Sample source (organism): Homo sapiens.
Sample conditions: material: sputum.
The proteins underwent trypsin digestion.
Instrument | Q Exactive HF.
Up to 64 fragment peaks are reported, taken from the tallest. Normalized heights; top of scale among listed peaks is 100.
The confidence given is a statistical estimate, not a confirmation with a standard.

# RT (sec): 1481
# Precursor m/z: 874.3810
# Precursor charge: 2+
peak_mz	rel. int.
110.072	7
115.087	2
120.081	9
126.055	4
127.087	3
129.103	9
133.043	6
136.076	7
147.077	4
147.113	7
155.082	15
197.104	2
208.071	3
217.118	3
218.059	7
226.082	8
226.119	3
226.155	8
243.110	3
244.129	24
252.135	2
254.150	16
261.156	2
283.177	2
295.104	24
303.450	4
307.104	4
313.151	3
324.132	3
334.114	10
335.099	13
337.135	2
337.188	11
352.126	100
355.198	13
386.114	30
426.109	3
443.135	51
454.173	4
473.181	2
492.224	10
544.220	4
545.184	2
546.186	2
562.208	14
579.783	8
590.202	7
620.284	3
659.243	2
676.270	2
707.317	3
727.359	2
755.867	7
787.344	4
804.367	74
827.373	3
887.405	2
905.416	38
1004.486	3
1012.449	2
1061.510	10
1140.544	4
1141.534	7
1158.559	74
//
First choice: (pyro)-QNC(cam)GFPGVTPSQC(cam)ANK
Certainty: 0.99
Not ruled out: -
Modifications: cyclisation to pyroglutamate on the N-terminus, carbamidomethylation on C3 and carbamidomethylation on C13 | Formula: C72H110N22O25S2 | Monoisotopic mass: 1746.7454 Da | Precursor error: +1.2 ppm | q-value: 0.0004
Assigned peaks: 120.081 [immonium F], 127.087 [PG-CO internal], 129.103 [y1-H2O+], 133.043 [immonium C(cam)], 147.113 [y1+], 155.082 [PG internal], 208.071 [b2-H2O+], 218.059 [C(cam)G internal], 226.082 [b2+], 244.129 [y2-NH3+], 254.150 [PGV internal], 261.156 [y2+], 313.151 [PSQ internal], 355.198 [PGVT internal], 386.114 [b3+], 426.109 [b4-NH3+], 443.135 [b4+], 473.181 [PSQC(cam) internal], 492.224 [y4+], 544.220 [PSQC(cam)A internal], 562.208 [a5+], 579.783 [y11++], 590.202 [b5+], 620.284 [y5+], 707.317 [y6+], 787.344 [y7-NH3+], 804.367 [y7+], 887.405 [y8-H2O+], 905.416 [y8+], 1004.486 [y9+], 1061.510 [y10+], 1140.544 [y11-H2O+], 1141.534 [y11-NH3+], 1158.559 [y11+]